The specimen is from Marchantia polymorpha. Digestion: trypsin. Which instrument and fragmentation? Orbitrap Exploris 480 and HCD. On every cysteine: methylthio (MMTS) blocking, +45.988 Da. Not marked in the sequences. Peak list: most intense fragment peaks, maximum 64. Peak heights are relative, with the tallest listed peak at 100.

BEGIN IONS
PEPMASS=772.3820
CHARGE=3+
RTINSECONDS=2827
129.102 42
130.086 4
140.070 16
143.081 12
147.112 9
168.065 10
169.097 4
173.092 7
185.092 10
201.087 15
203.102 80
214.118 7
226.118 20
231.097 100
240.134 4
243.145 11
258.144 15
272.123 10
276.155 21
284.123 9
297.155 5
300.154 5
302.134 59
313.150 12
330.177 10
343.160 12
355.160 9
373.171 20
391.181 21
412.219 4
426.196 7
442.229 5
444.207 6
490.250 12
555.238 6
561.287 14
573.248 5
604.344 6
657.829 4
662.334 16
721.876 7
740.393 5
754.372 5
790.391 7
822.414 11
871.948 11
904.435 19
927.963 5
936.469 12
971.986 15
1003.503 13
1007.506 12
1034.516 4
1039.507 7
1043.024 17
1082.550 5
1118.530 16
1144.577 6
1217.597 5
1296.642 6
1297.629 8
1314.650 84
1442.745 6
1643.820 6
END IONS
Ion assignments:
| m/z | ion |
|---|---|
| 147.112 | y1 |
| 276.155 | y2 |
| 391.181 | y3 |
| 490.250 | y4 |
| 561.287 | y5 |
| 662.334 | y6 |
| 790.391 | y7 |
| 904.435 | y8 |
| 1003.503 | y9 |
| 1118.530 | y10 |
| 1217.597 | y11 |
| 1314.650 | y12 |
| 657.829 | y12++ |
| 1442.745 | y13 |
| 721.876 | y13++ |
| 1643.820 | y15 |
| 822.414 | y15++ |
| 871.948 | y16++ |
| 936.469 | y17++ |
| 971.986 | y18++ |
| 1007.506 | y19++ |
| 1043.024 | y20++ |
| 231.097 | b2 |
| 302.134 | b3 |
| 373.171 | b4 |
| 444.207 | b5 |
| 573.248 | b6 |
| 129.102 | y1-H2O |
| 130.086 | y1-NH3 |
| 258.144 | y2-H2O |
| 1296.642 | y12-H2O |
| 1297.629 | y12-NH3 |
| 927.963 | y17-NH3++ |
| 1034.516 | y20-NH3++ |
| 284.123 | b3-H2O |
| 355.160 | b4-H2O |
| 426.196 | b5-H2O |
| 555.238 | b6-H2O |
| 754.372 | b15-H2O++ |
| 203.102 | a2 |
| 143.081 | internal AA |
| 173.092 | internal TA |
| 201.087 | internal EA |
| 214.118 | internal VN |
| 243.145 | internal NK |
| 272.123 | internal EAA |
| 300.154 | internal AEV |
| 330.177 | internal SNK |
| 343.160 | internal EAAA |
Call: TEAAAEVSNKPVDVNQTAVDEK
Certainty: very strong, 99%
Molecular formula: C96H159N27O39
Monoisotopic mass: 2314.1288 Da
Precursor error: -2.0 ppm
Intensity explained: 87%
Source protein: Uncharacterized protein (AXG93_163s1270, A0A176VCA7)
Taxon: Marchantia polymorpha
Neutral mass: 2314.124 Da